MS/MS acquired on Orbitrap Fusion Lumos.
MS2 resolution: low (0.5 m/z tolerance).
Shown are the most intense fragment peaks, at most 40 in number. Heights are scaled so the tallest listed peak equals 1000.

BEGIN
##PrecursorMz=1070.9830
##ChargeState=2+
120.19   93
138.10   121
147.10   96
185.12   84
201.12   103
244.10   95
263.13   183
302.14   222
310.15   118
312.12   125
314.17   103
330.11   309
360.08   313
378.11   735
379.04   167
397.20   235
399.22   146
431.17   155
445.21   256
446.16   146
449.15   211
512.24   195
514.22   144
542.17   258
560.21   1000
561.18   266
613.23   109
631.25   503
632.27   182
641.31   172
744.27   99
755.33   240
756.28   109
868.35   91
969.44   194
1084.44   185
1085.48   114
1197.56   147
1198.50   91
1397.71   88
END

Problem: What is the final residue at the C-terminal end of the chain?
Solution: Lysine, i.e. K.

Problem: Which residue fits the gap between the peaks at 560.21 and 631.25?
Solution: The separation is 71.04, consistent with alanine (A) at residue mass 71.04.

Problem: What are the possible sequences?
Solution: (-nh3)-QAFDDAIAELDTLNEDSYK
Confidence in the match: secure
Other contenders: none

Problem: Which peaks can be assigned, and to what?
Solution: 560.21 (b_5) | 631.25 (b_6) | 330.11 (b_3) | 561.18 (b_5 13C) | 542.17 (b_5-H2O) | 445.21 (b_4) | 755.33 (y_6) | 397.20 (y_3) | 302.14 (a_3) | 512.24 (y_4) | 969.44 (y_8) | 1084.44 (y_9) | 632.27 (b_6 13C) | 641.31 (y_5) | 1197.56 (y_10) | 312.12 (b_3-H2O) | 310.15 (y_2) | 1085.48 (y_9 13C) | 756.28 (y_6 13C) | 613.23 (b_6-H2O) | 744.27 (b_7) | 147.10 (y_1) | 120.19 (Imm-F) | 1198.50 (y_10 13C) | 868.35 (y_7) | 1397.71 (y_12)

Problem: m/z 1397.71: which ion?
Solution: Identity of m/z 1397.71: y_12 - the last 12 residues (AELDTLNEDSYK), charge 1+.

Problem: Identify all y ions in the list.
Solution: y1, y2, y3, y4, y5, y6, y7, y8, y9, y10 and y12.

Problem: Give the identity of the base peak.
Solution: The ion observed at m/z 560.21 is b_5. It represents the first 5 residues (QAFDD), charge 1+.